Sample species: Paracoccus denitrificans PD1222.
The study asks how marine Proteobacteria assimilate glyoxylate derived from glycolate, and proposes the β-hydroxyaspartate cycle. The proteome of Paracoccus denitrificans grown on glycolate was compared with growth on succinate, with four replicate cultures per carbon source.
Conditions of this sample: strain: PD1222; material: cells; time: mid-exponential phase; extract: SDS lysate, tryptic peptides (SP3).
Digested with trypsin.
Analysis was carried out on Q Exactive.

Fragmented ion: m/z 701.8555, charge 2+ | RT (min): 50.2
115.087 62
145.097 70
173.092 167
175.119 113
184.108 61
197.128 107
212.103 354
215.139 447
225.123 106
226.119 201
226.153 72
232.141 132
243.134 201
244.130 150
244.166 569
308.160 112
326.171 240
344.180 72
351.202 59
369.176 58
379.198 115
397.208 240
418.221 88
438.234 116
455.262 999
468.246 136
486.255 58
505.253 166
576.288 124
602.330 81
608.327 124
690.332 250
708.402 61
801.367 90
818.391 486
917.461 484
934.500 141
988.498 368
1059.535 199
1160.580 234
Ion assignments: y1 +R (175.119) | y2 +G (232.141) | y3 +W (418.221) | y4 +S (505.253) | y5 +A (576.288) | y6 +N (690.332) | y7 +Q (818.391) | y8 +V (917.461) | y9 +A (988.498) | y10 +A (1059.535) | y11 +T (1160.580) | b2 +EL (243.134) | b3 +T (344.180) | b5 +AA (486.255) | y7-NH3 (801.367) | b2-H2O (225.123) | b3-H2O (326.171) | b4-H2O (397.208) | b5-H2O (468.246) | a2 (215.139) | internal TA-CO (145.097) | internal TA (173.092) | internal TAA-H2O (226.119) | internal TAA (244.130)
Interpretation: ELTAAVQNASWGR
Conf.: 99%
Modifications: none
Theoretical neutral mass: 1401.7001 Da
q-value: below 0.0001
Protein match: Glutamate--tRNA ligase 2 (gltX2, A1B8E0)
Residues: 397-409
Observed mass: 1401.696 Da